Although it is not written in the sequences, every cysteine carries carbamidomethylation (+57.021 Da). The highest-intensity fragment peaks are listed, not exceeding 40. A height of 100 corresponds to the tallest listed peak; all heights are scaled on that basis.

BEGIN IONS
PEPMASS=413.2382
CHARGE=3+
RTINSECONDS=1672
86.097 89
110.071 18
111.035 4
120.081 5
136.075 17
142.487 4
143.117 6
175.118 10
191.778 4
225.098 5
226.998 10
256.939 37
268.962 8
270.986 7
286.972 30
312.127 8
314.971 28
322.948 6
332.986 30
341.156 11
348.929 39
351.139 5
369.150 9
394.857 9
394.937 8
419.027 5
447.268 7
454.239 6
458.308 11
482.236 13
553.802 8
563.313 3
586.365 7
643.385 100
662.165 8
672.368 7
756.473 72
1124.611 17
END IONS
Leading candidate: LGSSHLGQAVLR, confident, 99%
Modifications: none | Elemental formula: C53H92N18O16 | Precursor error: -0.9 ppm | Matched intensity: 57% | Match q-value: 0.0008 | Source protein: Uncharacterized protein (GSPATT00011715001, A0CZC5) | Protein's organism: Paramecium tetraurelia
Matched peaks: 86.097 (imm. L/I), 110.071 (imm. H), 143.117 (a2), 175.118 (y1), 225.098 (int SH), 312.127 (int SSH), 369.150 (int GSSH), 447.268 (y8²⁺), 454.239 (a5), 458.308 (y4), 482.236 (b5), 553.802 (y11-H2O²⁺), 586.365 (y5), 643.385 (y6), 756.473 (y7), 1124.611 (y11)

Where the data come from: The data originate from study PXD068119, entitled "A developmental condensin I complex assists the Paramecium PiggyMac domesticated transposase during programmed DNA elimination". The sample was prepared from Paramecium tetraurelia. The proteins underwent trypsin digestion. Run on timsTOF Pro 2.